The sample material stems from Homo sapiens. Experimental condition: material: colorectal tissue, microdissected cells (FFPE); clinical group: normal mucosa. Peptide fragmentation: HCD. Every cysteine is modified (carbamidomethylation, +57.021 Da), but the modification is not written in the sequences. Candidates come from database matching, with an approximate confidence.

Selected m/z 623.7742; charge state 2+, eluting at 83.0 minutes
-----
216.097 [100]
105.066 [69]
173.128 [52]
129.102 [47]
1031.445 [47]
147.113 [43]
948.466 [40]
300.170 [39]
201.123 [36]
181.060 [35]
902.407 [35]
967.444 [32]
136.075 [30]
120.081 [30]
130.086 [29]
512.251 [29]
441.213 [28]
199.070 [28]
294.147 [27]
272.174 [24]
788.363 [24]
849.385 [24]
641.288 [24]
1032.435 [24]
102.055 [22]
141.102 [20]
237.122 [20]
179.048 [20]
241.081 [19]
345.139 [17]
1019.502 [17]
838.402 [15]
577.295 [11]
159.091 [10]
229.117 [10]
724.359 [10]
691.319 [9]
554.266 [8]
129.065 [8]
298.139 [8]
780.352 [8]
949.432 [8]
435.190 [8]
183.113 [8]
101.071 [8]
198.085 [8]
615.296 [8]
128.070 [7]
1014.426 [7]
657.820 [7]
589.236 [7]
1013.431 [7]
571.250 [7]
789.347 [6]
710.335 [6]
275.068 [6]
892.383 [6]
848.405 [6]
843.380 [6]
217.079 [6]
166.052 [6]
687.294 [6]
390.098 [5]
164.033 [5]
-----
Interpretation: SQENFEAFM(ox)K (0.99)
Theoretical neutral mass: 1245.5336 Da
Precursor error: +0.2 ppm
Protein match: Fatty acid-binding protein, liver (FABP1, P07148)
Precursor neutral mass: 1245.534 Da
Order not shown by the fragments: S1-Q2
Annotation: y1 (147.113) | y2 (294.147) | y3 (441.213) | y4 (512.251) | y5 (641.288) | y6 (788.363) | y7 (902.407) | y8 (1031.445) | b2 (216.097) | b3 (345.139) | y1-H2O (129.102) | y1-NH3 (130.086) | y5-CH4SO (577.295) | y6-CH4SO (724.359) | y7-CH4SO (838.402) | y8-CH4SO (967.444) | y8-H2O (1013.431) | y8-NH3 (1014.426) | y9-H2O++ (571.250) | b2-H2O (198.085) | b2-NH3 (199.070) | immonium Q (101.071) | immonium E (102.055) | immonium F (120.081)